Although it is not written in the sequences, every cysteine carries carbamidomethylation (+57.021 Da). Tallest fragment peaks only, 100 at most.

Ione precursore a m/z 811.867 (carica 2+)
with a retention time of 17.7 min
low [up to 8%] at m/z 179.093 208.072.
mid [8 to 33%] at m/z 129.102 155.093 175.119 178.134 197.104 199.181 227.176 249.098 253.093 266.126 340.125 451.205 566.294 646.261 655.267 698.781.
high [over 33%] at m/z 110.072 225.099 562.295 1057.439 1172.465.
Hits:
#1 LISHN[+0.9840]GYCDGKSDR (prob. 90%)
Molecular formula: C66H103N21O25S | Calculated mass: 1621.7155 Da | Cleavages seen: 6 of 13 | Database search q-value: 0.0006
Fragment annotation: immonium H at 110.072 | y1 at 175.119 | int. SH-CO at 197.104 | a2 at 199.181 | int. SH at 225.099 | b2 at 227.176 | int. HN[+0.9840] at 253.093 | int. SHN[+0.9840] at 340.125 | y5 at 562.295 | b5 at 566.294 | y11-H2O++ at 646.261 | y11++ at 655.267 | y12++ at 698.781 | y9 at 1057.439 | y10 at 1172.465

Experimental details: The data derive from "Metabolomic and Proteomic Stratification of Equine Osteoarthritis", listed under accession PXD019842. Sample: Equus caballus. The sample: material: synovial fluid; extract: native (no depletion). The enzyme used for digestion was trypsin. Source instrument: Q Exactive.